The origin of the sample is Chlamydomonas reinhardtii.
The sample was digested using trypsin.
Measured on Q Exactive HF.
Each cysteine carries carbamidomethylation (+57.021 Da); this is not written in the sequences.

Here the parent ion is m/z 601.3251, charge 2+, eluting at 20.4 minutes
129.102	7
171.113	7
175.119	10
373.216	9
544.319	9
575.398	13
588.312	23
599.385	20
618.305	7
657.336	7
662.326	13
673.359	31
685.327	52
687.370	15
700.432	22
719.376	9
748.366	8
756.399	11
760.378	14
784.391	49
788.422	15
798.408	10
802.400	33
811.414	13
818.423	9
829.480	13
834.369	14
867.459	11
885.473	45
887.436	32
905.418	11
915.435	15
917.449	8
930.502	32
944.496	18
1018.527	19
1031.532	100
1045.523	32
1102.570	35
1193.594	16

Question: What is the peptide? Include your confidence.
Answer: VASDETLLTPR
Reliability: 99%

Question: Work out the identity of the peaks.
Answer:
- y_1+, 175.119
- y_3+, 373.216
- y_5+, 599.385
- y_6+, 700.432
- y_7+, 829.480
- y_8+, 944.496
- y_9+, 1031.532
- y_10+, 1102.570
- b_2+, 171.113
- b_8-H2O+, 811.414

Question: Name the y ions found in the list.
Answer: y1, y3, y5, y6, y7, y8, y9 and y10.

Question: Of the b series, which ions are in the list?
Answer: b2.

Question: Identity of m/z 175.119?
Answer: The signal at m/z 175.119 corresponds to y_1+, namely the last residue (R), charge 1+.

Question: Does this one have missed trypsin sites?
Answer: Missed sites: 0.